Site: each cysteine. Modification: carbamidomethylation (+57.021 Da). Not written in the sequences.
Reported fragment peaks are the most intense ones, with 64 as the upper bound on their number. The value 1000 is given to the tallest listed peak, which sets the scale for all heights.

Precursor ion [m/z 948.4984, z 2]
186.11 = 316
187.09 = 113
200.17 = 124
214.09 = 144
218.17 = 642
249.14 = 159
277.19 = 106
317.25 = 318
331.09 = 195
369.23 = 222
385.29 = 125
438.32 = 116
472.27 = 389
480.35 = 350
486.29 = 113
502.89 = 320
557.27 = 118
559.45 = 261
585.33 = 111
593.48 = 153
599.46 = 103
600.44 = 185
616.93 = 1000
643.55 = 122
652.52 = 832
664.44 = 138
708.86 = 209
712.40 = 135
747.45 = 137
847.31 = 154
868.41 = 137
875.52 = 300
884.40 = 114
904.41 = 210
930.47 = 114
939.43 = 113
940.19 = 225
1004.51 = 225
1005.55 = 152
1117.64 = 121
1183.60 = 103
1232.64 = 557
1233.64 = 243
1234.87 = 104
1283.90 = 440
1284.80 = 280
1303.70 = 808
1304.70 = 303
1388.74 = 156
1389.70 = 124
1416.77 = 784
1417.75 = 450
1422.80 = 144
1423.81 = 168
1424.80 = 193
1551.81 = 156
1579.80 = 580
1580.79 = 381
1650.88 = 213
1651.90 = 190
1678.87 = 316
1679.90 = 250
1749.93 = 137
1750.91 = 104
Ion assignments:
- 218.17: y2
- 317.25: y3
- 480.35: y4
- 593.48: y5
- 664.44: y6
- 1424.80: y12
- 472.27: b4
- 600.44: b5
- 747.45: b6
- 875.52: b7
- 1004.51: b8
- 502.89: b8++
- 1117.64: b9
- 559.45: b9++
- 1232.64: b10
- 616.93: b10++
- 1303.70: b11
- 652.52: b11++
- 1416.77: b12
- 708.86: b12++
- 1579.80: b13
- 1678.87: b14
- 1749.93: b15
- 200.17: y2-H2O
- 1388.74: a12
- 1551.81: a13
- 1650.88: a14
- 939.43: p-H2O++
- 1005.55: b8 iso1
- 1233.64: b10 iso1
- 1304.70: b11 iso1
- 1417.75: b12 iso1
- 1580.79: b13 iso1
- 1679.90: b14 iso1
- 1750.91: b15 iso1
Top candidate: RLSDQFQELDALYVAK (0.99)
Molecular formula: C85H134N22O27
Precursor mass error: +1.8 ppm
Intensity explained: 71%
From protein: Uncharacterized protein (Tb04.1H19.1160, Q584C9)
Order not shown by the fragments: R1-D4

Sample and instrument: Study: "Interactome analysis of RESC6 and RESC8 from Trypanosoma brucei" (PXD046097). Organism: Trypanosoma brucei. Biotin labelling (100 µM, 20 min), mitochondrial isolation, streptavidin bead pulldown, SDS-aided on-bead precipitation and trypsin digestion; nano-LC on a 65 cm CSH C18 column, Orbitrap Fusion Lumos, DDA with HCD and ion trap MS2. The sample: strain: procyclic form 29-13; material: mitochondrial extract; extract: streptavidin pulldown of biotinylated proteins; genotype: RESC6-TurboID, RESC14 RNAi. Peptides were generated by digestion with trypsin. Spectra from Orbitrap Fusion Lumos, fragmentation method HCD. MS2 resolution: low (0.5 m/z tolerance).